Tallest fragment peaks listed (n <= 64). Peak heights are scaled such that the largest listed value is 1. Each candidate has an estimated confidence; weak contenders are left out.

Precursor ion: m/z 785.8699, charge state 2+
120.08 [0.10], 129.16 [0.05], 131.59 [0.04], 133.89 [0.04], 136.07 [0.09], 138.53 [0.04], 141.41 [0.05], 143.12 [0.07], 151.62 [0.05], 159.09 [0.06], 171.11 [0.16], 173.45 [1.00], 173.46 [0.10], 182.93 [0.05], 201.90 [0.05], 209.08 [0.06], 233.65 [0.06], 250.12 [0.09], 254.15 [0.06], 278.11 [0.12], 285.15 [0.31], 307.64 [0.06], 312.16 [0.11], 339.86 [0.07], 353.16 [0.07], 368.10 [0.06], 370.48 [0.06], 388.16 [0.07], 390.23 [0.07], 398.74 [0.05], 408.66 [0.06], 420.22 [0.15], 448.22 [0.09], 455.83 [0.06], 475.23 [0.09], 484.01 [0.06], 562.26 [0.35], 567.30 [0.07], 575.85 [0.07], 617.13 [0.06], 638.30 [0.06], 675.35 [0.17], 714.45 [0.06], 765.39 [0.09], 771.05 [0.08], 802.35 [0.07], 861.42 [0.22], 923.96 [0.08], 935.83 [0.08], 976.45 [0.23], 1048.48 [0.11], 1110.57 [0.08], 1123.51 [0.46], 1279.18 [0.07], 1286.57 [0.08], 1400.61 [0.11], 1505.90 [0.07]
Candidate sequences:
1. VANYFDWISYHVG	0.99
Modifications: none | Calculated mass: 1569.7252 Da | Mass error: +0.0 ppm | Cleavages seen: 9 of 12 | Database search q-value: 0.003 | Measured neutral mass: 1569.725 Da | Specificity: one end was not made by the enzyme | Stretches of unproven order: V1-A2, H11-G13
Annotation: y3 at 312.16, y4 at 475.23, y5 at 562.26, y6 at 675.35, y7 at 861.42, y8 at 976.45, y9 at 1123.51, y10 at 1286.57, y11 at 1400.61, b2 at 171.11, b3 at 285.15, b4 at 448.22, a2 at 143.12, a4 at 420.22, int(NY-CO) at 250.12, int(NY) at 278.11, int(SYH) at 388.16, immonium F at 120.08, immonium Y at 136.07, immonium W at 159.09

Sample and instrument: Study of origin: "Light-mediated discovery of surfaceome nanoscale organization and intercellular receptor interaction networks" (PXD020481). The sample: organism: Homo sapiens; material: purified holo-transferrin coupled to thiorhodamine singlet oxygen generator; biocytin-hydrazide: none; method: nanoLC reversed phase C18, Orbitrap Fusion Lumos, data-dependent acquisition. Enzyme: trypsin. Fragmentation mode: HCD.